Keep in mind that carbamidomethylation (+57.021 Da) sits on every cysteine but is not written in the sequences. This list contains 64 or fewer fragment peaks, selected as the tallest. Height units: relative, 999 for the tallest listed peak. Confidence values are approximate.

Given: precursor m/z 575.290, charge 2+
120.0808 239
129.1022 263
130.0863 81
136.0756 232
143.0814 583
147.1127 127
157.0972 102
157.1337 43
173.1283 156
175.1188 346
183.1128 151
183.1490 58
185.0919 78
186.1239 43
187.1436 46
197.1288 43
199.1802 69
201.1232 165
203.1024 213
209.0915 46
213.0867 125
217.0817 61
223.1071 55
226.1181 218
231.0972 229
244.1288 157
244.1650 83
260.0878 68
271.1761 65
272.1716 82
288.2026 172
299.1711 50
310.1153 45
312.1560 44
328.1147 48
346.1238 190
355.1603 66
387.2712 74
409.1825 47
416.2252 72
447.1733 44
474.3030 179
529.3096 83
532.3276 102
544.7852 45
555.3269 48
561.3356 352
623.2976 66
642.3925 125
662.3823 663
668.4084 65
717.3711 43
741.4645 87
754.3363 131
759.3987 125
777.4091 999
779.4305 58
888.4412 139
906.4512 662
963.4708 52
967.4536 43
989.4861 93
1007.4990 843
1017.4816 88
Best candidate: [Carbamyl]-VTEDTSSVLR
Match probability: 85%
Alternatives: none of these (15%)
Mods: carbamylation on the N-terminus; Calculated mass: 1148.5673 Da; Share of listed intensity explained: 65%; Cleavages seen: 9 of 9; Protein match: Propionyl-CoA carboxylase alpha chain, mitochondrial (PCCA, P05165); Location: 654-663; Taxon: Homo sapiens
Fragment ions:
* 143.0814 = b1
* 175.1188 = y1
* 203.1024 = int TE-CO
* 213.0867 = int TE-H2O
* 217.0817 = int DT
* 226.1181 = b2-H2O
* 231.0972 = int TE
* 244.1288 = b2
* 271.1761 = y2-NH3
* 288.2026 = y2
* 328.1147 = int TED-H2O
* 346.1238 = int TED
* 355.1603 = b3-H2O
* 387.2712 = y3
* 447.1733 = int TEDT
* 474.3030 = y4
* 561.3356 = y5
* 662.3823 = y6
* 759.3987 = y7-H2O
* 777.4091 = y7
* 888.4412 = y8-H2O
* 906.4512 = y8
* 989.4861 = y9-H2O
* 1007.4990 = y9

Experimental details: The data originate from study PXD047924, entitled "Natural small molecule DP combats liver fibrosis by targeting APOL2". Sample from Homo sapiens. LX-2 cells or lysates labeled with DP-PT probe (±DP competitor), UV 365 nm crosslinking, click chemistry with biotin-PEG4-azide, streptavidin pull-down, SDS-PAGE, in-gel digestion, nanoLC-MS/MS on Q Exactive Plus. Conditions of this sample: strain: LX-2; material: hepatic stellate cells (live-cell labeling); comparison: 20 µM DP-PT probe versus 20 µM DP-PT probe plus 100 µM DP. Peptides were generated by digestion with trypsin. The method of fragmentation was HCD.